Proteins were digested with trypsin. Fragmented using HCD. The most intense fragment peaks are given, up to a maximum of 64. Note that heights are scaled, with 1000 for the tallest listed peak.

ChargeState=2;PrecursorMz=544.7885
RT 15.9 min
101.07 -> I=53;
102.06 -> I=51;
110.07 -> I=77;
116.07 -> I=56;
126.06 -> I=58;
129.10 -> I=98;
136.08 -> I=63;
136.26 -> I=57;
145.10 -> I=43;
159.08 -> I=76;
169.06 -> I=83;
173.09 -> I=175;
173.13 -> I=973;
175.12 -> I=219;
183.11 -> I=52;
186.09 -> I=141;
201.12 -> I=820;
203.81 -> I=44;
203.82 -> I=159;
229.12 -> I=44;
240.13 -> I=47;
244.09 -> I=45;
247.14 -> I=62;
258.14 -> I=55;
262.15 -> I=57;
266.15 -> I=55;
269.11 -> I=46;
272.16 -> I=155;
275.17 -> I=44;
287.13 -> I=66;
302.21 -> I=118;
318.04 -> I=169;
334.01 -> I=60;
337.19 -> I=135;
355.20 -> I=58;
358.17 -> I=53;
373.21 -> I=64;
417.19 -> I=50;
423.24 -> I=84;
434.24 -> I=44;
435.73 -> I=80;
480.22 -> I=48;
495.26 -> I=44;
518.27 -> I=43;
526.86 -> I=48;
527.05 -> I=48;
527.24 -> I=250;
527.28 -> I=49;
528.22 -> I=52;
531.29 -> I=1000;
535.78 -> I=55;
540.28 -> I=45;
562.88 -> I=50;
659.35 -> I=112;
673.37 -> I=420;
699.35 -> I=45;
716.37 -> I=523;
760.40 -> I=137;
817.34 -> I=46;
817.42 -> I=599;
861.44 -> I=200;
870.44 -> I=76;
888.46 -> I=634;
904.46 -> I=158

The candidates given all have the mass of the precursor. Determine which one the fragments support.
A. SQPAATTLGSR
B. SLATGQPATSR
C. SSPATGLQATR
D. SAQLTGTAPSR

Candidate B: SLATGQPATSR.

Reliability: confident, 99%
Matched peaks: y1 175.12; y2 262.15; y4 434.24; y5 531.29; y5++ 266.15; y6 659.35; y7 716.37; y8 817.42; y9 888.46; b2 201.12; b3 272.16; b4 373.21; y7-NH3 699.35; y9-H2O 870.44; y9-H2O++ 435.73; b2-H2O 183.11; b4-H2O 355.20; b6-H2O 540.28; a2 173.13; p-H2O++ 535.78; internal-AT-CO 145.10; internal-TG 159.08; internal-AT 173.09; internal-GQ 186.09; internal-TGQ 287.13; internal-ATGQ 358.17; Imm-Q 101.07